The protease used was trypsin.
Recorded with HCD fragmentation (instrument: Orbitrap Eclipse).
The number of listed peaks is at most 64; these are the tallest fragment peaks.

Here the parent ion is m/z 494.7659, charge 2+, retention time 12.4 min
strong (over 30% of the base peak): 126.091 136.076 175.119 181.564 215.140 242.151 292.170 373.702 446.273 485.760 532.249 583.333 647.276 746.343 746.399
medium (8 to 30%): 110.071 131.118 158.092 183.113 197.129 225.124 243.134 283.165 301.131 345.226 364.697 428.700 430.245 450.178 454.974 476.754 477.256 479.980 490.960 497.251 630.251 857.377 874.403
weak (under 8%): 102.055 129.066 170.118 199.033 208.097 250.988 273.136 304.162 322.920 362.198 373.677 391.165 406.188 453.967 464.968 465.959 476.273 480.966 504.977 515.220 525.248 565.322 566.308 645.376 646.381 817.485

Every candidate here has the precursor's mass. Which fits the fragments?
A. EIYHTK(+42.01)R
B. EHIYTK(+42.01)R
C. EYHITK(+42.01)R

A: EIYHTK(+42.01)R. Tally of matched b and y ions: 9 for A, 4 for B and 4 for C.

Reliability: secure
Labelled peaks: 102.055 a1 | 110.071 imm(H) | 126.091 imm(K(ac)-NH3) | 136.076 imm(Y) | 158.092 y1-NH3 | 175.119 y1 | 215.140 a2 | 225.124 b2-H2O | 243.134 b2 | 273.136 internal YH-CO | 283.165 y4-H2O 2+ | 292.170 y4 2+ | 301.131 internal YH | 345.226 y2 | 364.697 y5-H2O 2+ | 373.702 y5 2+ | 430.245 y6 2+ | 446.273 y3 | 485.760 p-H2O 2+ | 525.248 b4-H2O | 565.322 y4-H2O | 566.308 y4-NH3 | 583.333 y4 | 746.399 y5
Looks chimeric with: IQVDNNER (2+, m/z 494.25): 242.151 b2 | 304.162 y2 | 532.249 y4 | 647.276 y5 | 746.343 y6 | 874.403 y7